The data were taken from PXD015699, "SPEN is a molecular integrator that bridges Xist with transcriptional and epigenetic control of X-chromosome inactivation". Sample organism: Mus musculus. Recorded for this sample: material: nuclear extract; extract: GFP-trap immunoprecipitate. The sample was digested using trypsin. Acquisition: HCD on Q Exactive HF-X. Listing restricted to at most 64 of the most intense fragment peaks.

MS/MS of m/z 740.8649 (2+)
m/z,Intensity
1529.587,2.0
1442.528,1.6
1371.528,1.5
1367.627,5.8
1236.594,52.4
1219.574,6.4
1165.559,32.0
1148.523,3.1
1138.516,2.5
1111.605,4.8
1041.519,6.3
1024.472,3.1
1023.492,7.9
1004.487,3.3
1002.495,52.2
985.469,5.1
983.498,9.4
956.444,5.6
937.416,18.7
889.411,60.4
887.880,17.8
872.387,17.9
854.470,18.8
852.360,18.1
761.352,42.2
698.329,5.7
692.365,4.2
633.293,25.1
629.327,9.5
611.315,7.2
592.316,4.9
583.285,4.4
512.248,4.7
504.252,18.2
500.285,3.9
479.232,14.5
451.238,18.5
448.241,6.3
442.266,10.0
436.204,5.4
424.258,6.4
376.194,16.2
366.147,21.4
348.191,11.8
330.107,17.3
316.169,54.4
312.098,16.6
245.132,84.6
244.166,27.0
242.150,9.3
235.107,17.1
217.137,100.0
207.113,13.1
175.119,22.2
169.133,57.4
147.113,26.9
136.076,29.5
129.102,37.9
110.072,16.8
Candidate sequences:
1) IMAYLQQEQSNR - firm, 99%
Modifications: none
Molecular formula: C62H101N19O21S
Mass error: +0.8 ppm
Intensity explained: 66%
Bond coverage: 10 of 11
Protein match: Nuclear receptor subfamily 5 group A member 2 (Nr5a2, P45448)
Location: 341-352
Species: Mus musculus
Precursor neutral mass: 1479.715 Da
Order not shown by the fragments: S10-N11
Peak labels: 217.14 (a2), 245.13 (b2), 889.41 (y7), 316.17 (b3), 1236.59 (y10), 1002.50 (y8), 761.35 (y6), 1165.56 (y9), 136.08 (Imm-Y), 633.29 (y5), 175.12 (y1), 366.15 (internal-MAY), 451.24 (a4), 504.25 (y4), 872.39 (y7-NH3), 235.11 (internal-AY), 376.19 (y3), 479.23 (b4), 207.11 (internal-AY-CO), 348.19 (internal-AYL), 242.15 (internal-LQ), 1219.57 (y10-NH3), 1367.63 (y11), 436.20 (y7-H2O^2), 985.47 (y8-NH3), 592.32 (b5), 583.29 (y9^2), 1148.52 (y9-NH3)